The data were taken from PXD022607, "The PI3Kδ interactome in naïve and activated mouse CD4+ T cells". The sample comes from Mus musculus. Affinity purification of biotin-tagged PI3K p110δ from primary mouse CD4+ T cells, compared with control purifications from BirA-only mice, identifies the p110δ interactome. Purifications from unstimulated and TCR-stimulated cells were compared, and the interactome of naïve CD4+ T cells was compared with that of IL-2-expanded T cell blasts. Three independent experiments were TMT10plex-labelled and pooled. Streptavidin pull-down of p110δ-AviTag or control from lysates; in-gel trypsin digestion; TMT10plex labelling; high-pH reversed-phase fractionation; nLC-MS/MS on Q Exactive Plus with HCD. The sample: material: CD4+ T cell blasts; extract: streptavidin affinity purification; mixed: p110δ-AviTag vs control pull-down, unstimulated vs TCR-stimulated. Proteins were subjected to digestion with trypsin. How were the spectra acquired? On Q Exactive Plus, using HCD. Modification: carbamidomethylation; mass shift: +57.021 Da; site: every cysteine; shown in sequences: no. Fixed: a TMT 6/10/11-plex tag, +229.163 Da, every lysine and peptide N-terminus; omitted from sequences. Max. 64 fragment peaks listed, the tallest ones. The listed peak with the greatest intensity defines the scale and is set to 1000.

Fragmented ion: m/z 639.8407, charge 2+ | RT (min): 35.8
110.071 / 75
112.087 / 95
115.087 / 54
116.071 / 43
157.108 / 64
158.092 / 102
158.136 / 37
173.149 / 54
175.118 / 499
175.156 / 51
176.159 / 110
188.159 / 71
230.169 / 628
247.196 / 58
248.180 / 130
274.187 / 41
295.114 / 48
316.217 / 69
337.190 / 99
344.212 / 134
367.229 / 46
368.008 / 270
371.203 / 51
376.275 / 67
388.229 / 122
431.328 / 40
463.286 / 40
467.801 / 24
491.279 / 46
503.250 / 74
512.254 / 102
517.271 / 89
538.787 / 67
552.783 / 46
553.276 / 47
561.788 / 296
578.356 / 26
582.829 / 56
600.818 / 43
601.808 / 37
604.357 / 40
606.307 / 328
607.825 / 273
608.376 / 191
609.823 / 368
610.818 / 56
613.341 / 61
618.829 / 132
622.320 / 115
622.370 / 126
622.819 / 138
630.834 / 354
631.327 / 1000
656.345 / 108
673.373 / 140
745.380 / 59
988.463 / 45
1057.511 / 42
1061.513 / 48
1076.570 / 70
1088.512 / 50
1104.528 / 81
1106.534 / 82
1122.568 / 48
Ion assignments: [(112.087, "imm(R-NH3)"), (157.108, "y1-H2O"), (158.092, "y1-NH3"), (175.118, "y1"), (230.169, "cleaved tag"), (274.187, "y2"), (316.217, "a1"), (337.190, "y5(2+)"), (344.212, "b1"), (371.203, "y3-NH3"), (388.229, "y3"), (463.286, "a2"), (491.279, "b2"), (503.250, "b6(2+)"), (517.271, "y4"), (552.783, "b7(2+)"), (606.307, "b3"), (630.834, "prec-H2O(2+)"), (631.327, "prec-NH3(2+)"), (656.345, "y5-NH3"), (673.373, "y5"), (745.380, "b4-NH3"), (988.463, "b6-NH3")]
ID: NFDRENVR
How sure: very strong, 99%
Modifications: only the fixed ones
Elemental formula: C51[13C]4H88N17[15N]O17
Mass error: -0.9 ppm
Matched intensity: 53%
Organism: Mus musculus
Order not fixed by the main ion series: none